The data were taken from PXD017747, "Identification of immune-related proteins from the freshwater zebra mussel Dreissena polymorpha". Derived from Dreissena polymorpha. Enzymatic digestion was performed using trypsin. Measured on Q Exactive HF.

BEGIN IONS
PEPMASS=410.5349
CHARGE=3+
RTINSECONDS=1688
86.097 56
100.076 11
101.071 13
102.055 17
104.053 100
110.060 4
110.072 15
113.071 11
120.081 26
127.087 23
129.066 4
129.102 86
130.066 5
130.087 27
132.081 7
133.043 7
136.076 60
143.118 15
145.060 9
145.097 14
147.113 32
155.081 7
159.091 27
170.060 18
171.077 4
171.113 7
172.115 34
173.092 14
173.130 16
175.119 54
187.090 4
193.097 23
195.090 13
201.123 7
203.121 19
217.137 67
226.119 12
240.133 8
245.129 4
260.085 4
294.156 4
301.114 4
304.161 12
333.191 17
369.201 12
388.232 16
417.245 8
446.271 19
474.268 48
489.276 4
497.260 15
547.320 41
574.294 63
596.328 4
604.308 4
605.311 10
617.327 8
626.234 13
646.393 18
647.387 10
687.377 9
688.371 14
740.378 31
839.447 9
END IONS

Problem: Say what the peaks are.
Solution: 101.071 = a2; 104.053 = immonium M; 110.072 = immonium H; 129.066 = b2; 175.119 = y1; 369.201 = y3; 497.260 = y4; 596.328 = y5; 740.378 = y7; 839.447 = y8

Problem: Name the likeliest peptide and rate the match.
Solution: AGMMVGSVQGHR (0.99)
Likely interfering peptide: GHVDC(+57.02)GMGLER, 3+, precursor 410.85. Ions: 195.090 = b2; 294.156 = b3; 304.161 = y2; 417.245 = y3; 474.268 = y4; 605.311 = y5; 626.234 = b6